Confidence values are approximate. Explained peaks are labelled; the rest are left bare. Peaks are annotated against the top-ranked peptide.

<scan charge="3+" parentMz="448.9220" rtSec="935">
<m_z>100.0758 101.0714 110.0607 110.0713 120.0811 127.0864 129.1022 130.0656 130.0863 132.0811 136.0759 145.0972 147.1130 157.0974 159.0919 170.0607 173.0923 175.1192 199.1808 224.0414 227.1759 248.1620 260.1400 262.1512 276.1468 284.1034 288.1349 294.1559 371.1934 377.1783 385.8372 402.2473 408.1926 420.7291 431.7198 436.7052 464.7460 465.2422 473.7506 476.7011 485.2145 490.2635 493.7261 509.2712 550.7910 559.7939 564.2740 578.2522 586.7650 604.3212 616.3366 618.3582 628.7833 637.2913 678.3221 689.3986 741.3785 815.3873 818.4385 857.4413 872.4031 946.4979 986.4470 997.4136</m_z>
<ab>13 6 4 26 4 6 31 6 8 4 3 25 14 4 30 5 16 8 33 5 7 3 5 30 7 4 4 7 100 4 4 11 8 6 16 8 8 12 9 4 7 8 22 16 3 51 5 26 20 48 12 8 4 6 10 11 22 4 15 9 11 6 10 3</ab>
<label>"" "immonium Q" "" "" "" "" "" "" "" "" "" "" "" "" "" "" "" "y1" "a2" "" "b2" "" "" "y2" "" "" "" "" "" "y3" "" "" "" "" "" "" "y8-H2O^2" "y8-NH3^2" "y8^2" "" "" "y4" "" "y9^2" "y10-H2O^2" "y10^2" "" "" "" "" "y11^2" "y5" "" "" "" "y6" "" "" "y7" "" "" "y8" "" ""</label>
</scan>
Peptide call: IITAQEAKLDSR, 99%
PTMs: none
Chemical formula: C57H101N17O20
Theoretical neutral mass: 1343.7409 Da
Precursor mass error: +2.4 ppm
Share of listed intensity explained: 29%
Cleavages seen: 11 of 11
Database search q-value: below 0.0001
Protein match: Magnesium chelatase subunit Chll (Celly_2532, F0RIK5)
Location: 261-272
Residues whose order the peaks leave open: none

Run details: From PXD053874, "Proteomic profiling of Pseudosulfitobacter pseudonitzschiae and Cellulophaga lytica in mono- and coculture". Species listed for the study: Cellulophaga lytica and Pseudosulfitobacter pseudonitzschiae. The sample: material: cells from agar colonies; medium: RMAR agar (1.2% agar). Digestion of the proteins employed trypsin. Spectra were acquired by HCD fragmentation; the instrument was Orbitrap Exploris 480.